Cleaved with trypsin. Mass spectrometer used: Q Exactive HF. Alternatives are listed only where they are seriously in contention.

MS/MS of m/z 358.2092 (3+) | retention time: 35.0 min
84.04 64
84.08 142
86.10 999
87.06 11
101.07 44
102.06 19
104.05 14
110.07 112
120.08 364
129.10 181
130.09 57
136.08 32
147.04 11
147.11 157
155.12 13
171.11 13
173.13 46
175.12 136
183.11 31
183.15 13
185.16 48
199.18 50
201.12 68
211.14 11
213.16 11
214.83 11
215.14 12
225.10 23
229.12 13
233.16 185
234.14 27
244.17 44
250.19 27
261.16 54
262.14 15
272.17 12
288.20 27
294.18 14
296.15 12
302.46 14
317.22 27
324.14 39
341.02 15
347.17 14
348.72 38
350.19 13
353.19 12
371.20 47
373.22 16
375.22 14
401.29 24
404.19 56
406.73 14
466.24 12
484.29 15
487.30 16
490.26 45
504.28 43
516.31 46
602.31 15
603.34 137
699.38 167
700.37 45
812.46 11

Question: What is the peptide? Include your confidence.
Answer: IFLSQIHSK - 0.99

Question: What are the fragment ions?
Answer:
86.10 → immonium L/I
120.08 → immonium F
233.16 → a2
129.10 → y1-H2O
699.38 → y6
147.11 → y1
84.08 → immonium K-NH3
110.07 → immonium H
201.12 → int LS
84.04 → immonium Q-NH3
130.09 → y1-NH3
261.16 → b2
371.20 → y3
173.13 → int LS-CO
101.07 → immonium Q
183.11 → int LS-H2O
234.14 → y2
225.10 → int HS
484.29 → y4
406.73 → y7^2
350.19 → y6^2
466.24 → int SQIH
353.19 → y3-H2O
812.46 → y7

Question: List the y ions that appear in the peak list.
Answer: y1, y2, y3, y4, y6 and y7.